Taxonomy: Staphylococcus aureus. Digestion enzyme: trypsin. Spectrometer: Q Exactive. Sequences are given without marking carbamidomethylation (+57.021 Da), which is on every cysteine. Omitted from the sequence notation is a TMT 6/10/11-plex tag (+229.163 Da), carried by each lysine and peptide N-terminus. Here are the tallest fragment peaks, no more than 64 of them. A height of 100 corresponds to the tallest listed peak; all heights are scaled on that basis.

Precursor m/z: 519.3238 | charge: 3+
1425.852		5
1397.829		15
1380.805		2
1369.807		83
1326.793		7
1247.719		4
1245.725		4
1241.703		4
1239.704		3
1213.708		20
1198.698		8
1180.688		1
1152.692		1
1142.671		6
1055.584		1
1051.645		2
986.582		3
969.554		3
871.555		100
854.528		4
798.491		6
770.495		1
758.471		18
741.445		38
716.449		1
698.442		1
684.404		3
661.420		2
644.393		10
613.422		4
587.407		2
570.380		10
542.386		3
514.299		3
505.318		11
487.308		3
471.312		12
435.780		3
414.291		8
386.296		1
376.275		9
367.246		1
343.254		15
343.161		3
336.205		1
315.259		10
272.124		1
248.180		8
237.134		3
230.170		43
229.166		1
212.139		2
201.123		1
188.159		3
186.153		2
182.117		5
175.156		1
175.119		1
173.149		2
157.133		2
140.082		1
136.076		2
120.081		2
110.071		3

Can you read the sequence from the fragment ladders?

For the precursor at m/z 519.3238 in charge state 3+, the neutral mass is 1554.950 Da.

y ladder from the C-terminus, baseline water + proton = 19.018:
y1 376.275: +357.257 = K(+229.16)
y2 505.318: +129.043 = E
y3 661.420: +156.102 = R
y4 758.471: +97.051 = P
y5 871.555: +113.084 = L/I
y6 986.582: +115.027 = D
y ion 1142.671: +156.089 = maybe R, or G + V; order not shown
y ion 1213.708: +71.037 = A
MH+ - last y ion: 342.25 = L/I with the terminal +229.16

b ions read from the N-terminal end; the starting point is a proton (1.007):
b1 343.254: +342.247 = L/I with the terminal +229.16
b2 414.291: +71.037 = A
b3 471.312: +57.021 = G
b4 570.380: +99.068 = V
b6 798.491: +228.111 = maybe D + L/I, or E + V, or M + P; order not shown
b8 1051.645: +253.154 = maybe P + R; order not shown
b9 1180.688: +129.043 = E
From the final b ion to the whole peptide (MH+ minus water): 357.26 = K(+229.16)

Spectrum assigned to IAGVDIPREK (calc. 1554.950 Da). Telling L from I takes more than these masses.

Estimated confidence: 0.99
Fragment annotation:
376.275 → y(1)
505.318 → y(2)
661.420 → y(3)
758.471 → y(4)
871.555 → y(5)
986.582 → y(6)
1142.671 → y(8)
1213.708 → y(9)
343.254 → b(1)
414.291 → b(2)
471.312 → b(3)
570.380 → b(4)
798.491 → b(6)
1051.645 → b(8)
1180.688 → b(9)
487.308 → y(2)-H2O
644.393 → y(3)-NH3
741.445 → y(4)-NH3
854.528 → y(5)-NH3
969.554 → y(6)-NH3
315.259 → a(1)
386.296 → a(2)
542.386 → a(4)
770.495 → a(6)
1152.692 → a(9)
272.124 → internal-GVD
343.161 → internal-AGVD
367.246 → internal-IPR
230.170 → tag ion